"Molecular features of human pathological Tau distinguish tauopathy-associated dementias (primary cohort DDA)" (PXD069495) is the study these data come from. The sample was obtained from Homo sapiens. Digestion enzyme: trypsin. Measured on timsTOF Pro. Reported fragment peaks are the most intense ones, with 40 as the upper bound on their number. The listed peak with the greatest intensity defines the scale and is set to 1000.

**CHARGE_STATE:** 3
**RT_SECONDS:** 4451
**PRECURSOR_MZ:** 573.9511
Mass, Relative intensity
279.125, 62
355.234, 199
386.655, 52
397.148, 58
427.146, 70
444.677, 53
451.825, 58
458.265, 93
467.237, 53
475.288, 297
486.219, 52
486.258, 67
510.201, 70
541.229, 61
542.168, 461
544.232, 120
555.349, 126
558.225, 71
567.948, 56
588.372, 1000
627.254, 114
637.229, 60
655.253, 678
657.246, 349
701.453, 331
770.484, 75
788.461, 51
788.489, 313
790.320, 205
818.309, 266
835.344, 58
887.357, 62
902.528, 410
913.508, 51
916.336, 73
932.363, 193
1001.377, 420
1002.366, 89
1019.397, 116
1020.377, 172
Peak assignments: 475.288 = y4, 588.372 = y5 +L, 701.453 = y6 +L, 788.489 = y7 +S, 902.528 = y8 +N, 427.146 = b3 +DC[Propionamide]H, 542.168 = b4 +D, 655.253 = b5 +I, 818.309 = b6 +Y, 932.363 = b7 +N, 1019.397 = b8 +S, 510.201 = b8^2, 458.265 = y4-NH3, 770.484 = y7-H2O, 637.229 = b5-H2O, 1001.377 = b8-H2O, 1002.366 = b8-NH3, 558.225 = b9-NH3^2, 627.254 = a5, 790.320 = a6, 567.948 = p-H2O^3, 355.234 = int LLQ
Ranking:
1. DC[Propionamide]HDIYNSLLQLSK - almost certain
Theoretical neutral mass: 1718.8298 Da; Source protein: Phosphatidylinositol-3,5-bisphosphate 3-phosphatase MTMR6 (MTMR6, Q9Y217); Residues: 87-100